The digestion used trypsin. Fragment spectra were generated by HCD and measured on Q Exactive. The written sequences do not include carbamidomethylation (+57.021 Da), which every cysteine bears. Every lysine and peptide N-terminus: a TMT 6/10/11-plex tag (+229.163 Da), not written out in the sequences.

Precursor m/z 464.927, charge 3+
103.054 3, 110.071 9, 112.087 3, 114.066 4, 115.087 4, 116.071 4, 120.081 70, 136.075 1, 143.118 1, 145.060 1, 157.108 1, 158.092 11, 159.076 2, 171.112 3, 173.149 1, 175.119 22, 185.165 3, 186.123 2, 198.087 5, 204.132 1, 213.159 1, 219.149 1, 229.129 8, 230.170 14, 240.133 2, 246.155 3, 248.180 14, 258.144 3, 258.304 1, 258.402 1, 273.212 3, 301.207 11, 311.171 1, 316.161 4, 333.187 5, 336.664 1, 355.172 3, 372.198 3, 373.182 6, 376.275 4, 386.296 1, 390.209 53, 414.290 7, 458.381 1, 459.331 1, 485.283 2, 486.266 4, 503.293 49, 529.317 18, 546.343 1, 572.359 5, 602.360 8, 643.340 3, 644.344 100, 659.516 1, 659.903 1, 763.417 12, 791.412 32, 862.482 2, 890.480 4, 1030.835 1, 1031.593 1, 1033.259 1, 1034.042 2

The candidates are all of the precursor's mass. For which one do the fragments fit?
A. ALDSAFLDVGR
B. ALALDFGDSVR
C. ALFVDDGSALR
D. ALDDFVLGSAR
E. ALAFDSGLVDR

D, i.e. ALDDFVLGSAR.

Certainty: 99%
Peak labels:
644.344 → b4+
120.081 → imm. F
390.209 → y4+
503.293 → y5+
791.412 → b5+
175.119 → y1+
529.317 → b3+
230.170 → cleaved tag
763.417 → a5+
158.092 → y1-NH3+
301.207 → b1+
602.360 → y6+
229.129 → y2-NH3+
414.290 → b2+
373.182 → y4-NH3+
333.187 → y3+
890.480 → b6+
316.161 → y3-NH3+
486.266 → y5-NH3+
171.112 → internal LG
273.212 → a1+
258.144 → internal LGS
185.165 → internal VL-CO
372.198 → y4-H2O+
246.155 → y2+
112.087 → imm. R-NH3
159.076 → internal SA
862.482 → a6+
240.133 → internal LGS-H2O
485.283 → y5-H2O+
145.060 → internal GS
143.118 → internal LG-CO
386.296 → a2+
213.159 → internal VL
157.108 → y1-H2O+